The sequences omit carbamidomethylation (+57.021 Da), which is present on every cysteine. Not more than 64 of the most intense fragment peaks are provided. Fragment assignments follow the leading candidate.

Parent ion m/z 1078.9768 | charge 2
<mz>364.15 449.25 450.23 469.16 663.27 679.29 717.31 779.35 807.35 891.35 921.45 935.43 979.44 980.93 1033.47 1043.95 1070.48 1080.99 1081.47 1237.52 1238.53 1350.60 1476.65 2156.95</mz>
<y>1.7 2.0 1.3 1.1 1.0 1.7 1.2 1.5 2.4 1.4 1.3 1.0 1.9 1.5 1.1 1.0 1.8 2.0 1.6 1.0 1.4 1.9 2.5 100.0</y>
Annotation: y(5) at 717.31, y(7) at 935.43, y(10) at 1237.52, y(11) at 1350.60, b(3) at 364.15, b(6) at 679.29, b(8) at 807.35, a(8) at 779.35, parent-NH3^2+ at 1070.48, parent at 2156.95, y(10) iso1 at 1238.53
Leading candidate: AEYISDGALCAAAFLHCCK
Confidence: strong
Modified residues: only the fixed ones
Formula: C92H141N25O29S3
Share of listed intensity explained: 86%
Cleavages seen: 6 of 18
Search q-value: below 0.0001
Source protein: Complement C3-like (LOC116058019, A0A8C9YVH1)
Residues the ladder does not order: A1-Y3, I4-D6, G7-A8, C10-A12, A13-F14, L15-K19

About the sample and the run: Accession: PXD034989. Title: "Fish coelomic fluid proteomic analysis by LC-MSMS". Protease for the digest: trypsin. The data come from timsTOF Pro.